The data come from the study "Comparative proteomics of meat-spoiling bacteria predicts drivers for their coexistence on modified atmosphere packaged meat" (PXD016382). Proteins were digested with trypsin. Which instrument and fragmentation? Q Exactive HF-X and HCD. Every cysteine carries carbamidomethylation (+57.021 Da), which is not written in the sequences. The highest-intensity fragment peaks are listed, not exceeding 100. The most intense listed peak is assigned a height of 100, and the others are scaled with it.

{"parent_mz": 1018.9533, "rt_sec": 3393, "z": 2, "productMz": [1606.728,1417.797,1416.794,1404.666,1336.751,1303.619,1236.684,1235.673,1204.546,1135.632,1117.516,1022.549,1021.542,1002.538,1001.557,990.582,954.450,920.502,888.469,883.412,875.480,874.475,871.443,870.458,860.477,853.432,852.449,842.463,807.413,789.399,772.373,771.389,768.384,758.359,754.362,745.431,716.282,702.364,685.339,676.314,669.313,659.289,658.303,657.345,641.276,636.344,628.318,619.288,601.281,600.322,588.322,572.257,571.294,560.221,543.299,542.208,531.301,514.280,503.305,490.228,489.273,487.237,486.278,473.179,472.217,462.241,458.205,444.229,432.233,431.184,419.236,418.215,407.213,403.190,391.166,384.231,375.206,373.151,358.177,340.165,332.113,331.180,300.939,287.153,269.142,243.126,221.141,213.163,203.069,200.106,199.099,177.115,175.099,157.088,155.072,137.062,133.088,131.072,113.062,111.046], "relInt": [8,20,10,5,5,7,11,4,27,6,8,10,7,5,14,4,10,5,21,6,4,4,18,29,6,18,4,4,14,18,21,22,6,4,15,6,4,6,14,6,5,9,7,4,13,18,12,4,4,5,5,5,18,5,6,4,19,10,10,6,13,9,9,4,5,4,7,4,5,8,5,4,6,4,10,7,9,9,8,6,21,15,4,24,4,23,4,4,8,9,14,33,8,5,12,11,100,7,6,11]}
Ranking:
  SDEVSDTVSYADVFDTMR 90%
Formula: C85H129N21O35S | Precursor error: +11.8 ppm | Intensity explained: 13% | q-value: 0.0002 | Source protein: 7,8-dihydroneopterin aldolase (folB, A0A1D2LGS3) | Protein's organism: Brochothrix thermosphacta | Measured neutral mass: 2035.892 Da | Order not fixed by the main ion series: S1-D2, S5-D6, F14-D15, T16-R18
Peak assignments: 1204.546 = y10 | 332.113 = b3 | 954.450 = y8 | 203.069 = b2 | 1606.728 = y14 | 1117.516 = y9 | 431.184 = b4 | 1303.619 = y11 | 768.384 = y6 | 407.213 = y3 | 883.412 = y7 | 669.313 = y5 | 1404.666 = y12 | 716.282 = b7-H2O | 403.190 = a4